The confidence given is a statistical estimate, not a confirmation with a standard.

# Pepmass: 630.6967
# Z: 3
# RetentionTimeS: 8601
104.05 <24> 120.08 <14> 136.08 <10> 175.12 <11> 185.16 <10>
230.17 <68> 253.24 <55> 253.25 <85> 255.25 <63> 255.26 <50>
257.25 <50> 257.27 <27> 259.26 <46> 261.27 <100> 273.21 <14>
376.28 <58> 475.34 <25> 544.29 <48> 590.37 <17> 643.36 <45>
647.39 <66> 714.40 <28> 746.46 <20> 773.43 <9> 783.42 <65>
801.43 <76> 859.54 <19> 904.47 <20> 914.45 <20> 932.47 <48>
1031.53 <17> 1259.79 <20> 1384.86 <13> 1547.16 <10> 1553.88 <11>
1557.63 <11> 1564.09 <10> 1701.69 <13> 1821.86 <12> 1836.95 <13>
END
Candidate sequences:
* [TMT6plex]-ANEVASMVLVGDVK[TMT6plex] (0.99)
Formula: C77[13C]8H146N18[15N]2O25S
Cleavages seen: 11 of 13
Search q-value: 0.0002
Protein match: ribose-phosphate diphosphokinase (MGAL_10B054929, A0A8B6BMP0)
Residues: 218-231
Precursor neutral mass: 1889.068 Da
Ion assignments: 104.05 is immonium M; 230.17 is cleaved tag; 273.21 is a_1; 376.28 is y_1; 475.34 is y_2; 544.29 is b_3; 590.37 is y_3; 643.36 is b_4; 647.39 is y_4; 714.40 is b_5; 746.46 is y_5; 773.43 is a_6; 783.42 is b_6-H2O; 801.43 is b_6; 859.54 is y_6; 904.47 is a_7; 914.45 is b_7-H2O; 932.47 is b_7; 1031.53 is b_8

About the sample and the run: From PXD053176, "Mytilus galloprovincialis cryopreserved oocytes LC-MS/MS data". This sample is of Mytilus galloprovincialis origin. Recorded for this sample: material: oocytes; multiplexed conditions: seawater control, DMSO 1.5 M, ethylene glycol 1.5 M, each cryoprotectant with flash freezing or monitored slow freezing; fraction: 5. Digestion of the proteins employed trypsin. MS instrument: LTQ Orbitrap Elite.